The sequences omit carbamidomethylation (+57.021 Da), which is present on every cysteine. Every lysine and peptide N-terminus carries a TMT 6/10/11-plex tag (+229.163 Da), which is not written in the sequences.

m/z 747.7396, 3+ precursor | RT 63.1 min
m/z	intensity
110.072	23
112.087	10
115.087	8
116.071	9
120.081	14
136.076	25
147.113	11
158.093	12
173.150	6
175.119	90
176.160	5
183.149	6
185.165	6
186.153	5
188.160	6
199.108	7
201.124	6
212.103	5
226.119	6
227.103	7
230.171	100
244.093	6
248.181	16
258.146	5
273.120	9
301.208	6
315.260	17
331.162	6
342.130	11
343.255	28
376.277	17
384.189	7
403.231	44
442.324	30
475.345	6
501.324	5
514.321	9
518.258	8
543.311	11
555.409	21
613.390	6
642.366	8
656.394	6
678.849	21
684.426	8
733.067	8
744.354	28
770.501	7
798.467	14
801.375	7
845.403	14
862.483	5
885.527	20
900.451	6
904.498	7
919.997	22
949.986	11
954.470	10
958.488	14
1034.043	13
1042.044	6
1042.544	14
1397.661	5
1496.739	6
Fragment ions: y(1) at 175.12, y(3) at 403.23, y(4) at 518.26, y(6) at 744.35, y(7) at 845.40, y(8) at 958.49, y(11)++ at 678.85, y(15)++ at 900.45, y(16)++ at 949.99, b(1) at 343.26, b(2) at 442.32, b(3) at 555.41, b(5) at 770.50, b(6) at 885.53, b(9)++ at 642.37, b(13)++ at 862.48, b(14)++ at 920.00, y(1)-NH3 at 158.09, y(2)-NH3 at 273.12, a(1) at 315.26, internal TP at 199.11, internal PE at 227.10, internal DQ at 244.09, internal PED at 342.13, imm(R-NH3) at 112.09, tag ion at 230.17
Assignment: IVITNDQNRLTPEDIDR [secure]
Modified residues: only the fixed ones; Chemical formula: C92[13C]4H162N27[15N]O33; Calculated mass: 2240.1964 Da; Intensity explained: 62%; Measured neutral mass: 2240.197 Da; Order taken from the database: T4-N5, Q7-R9, P12-E13, I15-D16

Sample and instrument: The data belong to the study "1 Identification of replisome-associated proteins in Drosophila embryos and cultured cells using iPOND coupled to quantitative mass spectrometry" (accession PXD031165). Derived from Drosophila melanogaster. Sample details: extract: iPOND streptavidin pull-down of EdU-labelled nascent chromatin; multiplexed conditions: EdU pulse and thymidine chase replicates. Protein digestion was performed with trypsin. Fragmentation by HCD.